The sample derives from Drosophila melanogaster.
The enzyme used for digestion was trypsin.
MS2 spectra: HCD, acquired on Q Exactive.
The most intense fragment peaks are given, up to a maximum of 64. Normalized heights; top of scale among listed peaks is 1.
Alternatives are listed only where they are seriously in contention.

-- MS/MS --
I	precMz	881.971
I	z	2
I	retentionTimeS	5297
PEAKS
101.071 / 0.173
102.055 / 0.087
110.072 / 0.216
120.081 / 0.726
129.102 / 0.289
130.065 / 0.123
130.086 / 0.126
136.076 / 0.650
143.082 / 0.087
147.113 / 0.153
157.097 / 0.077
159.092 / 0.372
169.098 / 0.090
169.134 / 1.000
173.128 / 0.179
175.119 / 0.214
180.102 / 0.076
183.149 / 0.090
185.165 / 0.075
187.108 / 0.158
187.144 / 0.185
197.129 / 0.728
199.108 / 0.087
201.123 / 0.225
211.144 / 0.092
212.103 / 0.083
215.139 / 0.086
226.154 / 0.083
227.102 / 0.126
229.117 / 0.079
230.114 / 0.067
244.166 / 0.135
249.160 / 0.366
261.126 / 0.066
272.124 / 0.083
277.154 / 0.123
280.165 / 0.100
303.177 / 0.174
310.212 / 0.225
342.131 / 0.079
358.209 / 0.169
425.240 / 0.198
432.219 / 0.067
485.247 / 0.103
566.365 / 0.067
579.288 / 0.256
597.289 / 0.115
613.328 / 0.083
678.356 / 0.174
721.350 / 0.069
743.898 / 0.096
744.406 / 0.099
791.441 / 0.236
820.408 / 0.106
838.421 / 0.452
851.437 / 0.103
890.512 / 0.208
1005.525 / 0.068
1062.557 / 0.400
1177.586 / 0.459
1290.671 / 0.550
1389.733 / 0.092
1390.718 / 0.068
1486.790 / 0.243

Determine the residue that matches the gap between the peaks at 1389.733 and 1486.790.
A gap of 97.057 fits proline (P), residue mass 97.053.

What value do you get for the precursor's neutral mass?
That works out to 1761.927 Da: (m/z − 1.00728) × 2.

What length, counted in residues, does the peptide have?
The peptide is 15 residues long.

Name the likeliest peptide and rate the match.
YIPVLDGDVLVFEQR [high]

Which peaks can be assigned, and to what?
imm. Q (101.071), imm. E (102.055), imm. F (120.081), imm. Y (136.076), int PV-CO (169.134), y1 (175.119), int IP-CO (183.149), int PV (197.129), int LD-CO (201.123), int IP (211.144), int LD (229.117), a2 (249.160), int GDV (272.124), b2 (277.154), y2 (303.177), int IPV (310.212), int PVLD (425.240), y3 (432.219), y4 (579.288), int PVLDGD (597.289), y5 (678.356), y13++ (743.898), y13++ isotope (744.406), y6 (791.441), y7 (890.512), y9 (1062.557), y10 (1177.586), y11 (1290.671), y12 (1389.733), y13 (1486.790)